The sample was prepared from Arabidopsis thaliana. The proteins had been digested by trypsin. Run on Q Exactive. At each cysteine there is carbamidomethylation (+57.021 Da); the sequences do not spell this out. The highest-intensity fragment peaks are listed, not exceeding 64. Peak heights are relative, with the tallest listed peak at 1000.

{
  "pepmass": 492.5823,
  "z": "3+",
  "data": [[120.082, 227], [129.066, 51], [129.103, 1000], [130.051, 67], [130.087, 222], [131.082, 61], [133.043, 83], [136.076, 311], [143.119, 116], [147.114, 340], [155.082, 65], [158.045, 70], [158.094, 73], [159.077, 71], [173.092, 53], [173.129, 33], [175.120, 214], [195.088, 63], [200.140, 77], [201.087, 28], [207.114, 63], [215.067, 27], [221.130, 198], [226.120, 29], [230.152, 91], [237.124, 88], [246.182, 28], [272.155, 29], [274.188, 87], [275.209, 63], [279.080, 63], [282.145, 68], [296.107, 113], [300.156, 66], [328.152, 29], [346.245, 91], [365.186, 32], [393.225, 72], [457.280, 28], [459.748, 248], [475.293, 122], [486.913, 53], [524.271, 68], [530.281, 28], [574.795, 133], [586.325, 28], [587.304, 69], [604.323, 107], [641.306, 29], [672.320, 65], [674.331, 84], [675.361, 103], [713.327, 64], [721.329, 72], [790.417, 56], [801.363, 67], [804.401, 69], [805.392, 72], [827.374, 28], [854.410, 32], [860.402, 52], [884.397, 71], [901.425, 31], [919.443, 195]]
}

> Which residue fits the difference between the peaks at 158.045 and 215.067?
The spacing comes out at 57.022. That corresponds to glycine (G), residue mass 57.021.

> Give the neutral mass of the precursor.
Taking the proton mass 1.00728 off the m/z and then multiplying by 3 gives 1474.725 Da.

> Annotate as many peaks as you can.
y1-H2O = 129.10; a1 = 130.05; y1-NH3 = 130.09; y1 = 147.11; b1 = 158.05; b2 = 215.07; y2 = 275.21; a3 = 300.16; b3 = 328.15; y3 = 346.25; y4-H2O = 457.28; y4 = 475.29; p-NH3^3+ = 486.91; y9^2+ = 524.27; y10^2+ = 574.80; y5-H2O = 586.33; y5-NH3 = 587.30; y5 = 604.32; b6 = 672.32; y6 = 675.36; b7 = 801.36; y7 = 804.40; y8-H2O = 901.43; y8 = 919.44

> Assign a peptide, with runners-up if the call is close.
1. [Formyl]-EGITKDEAEEAKK	good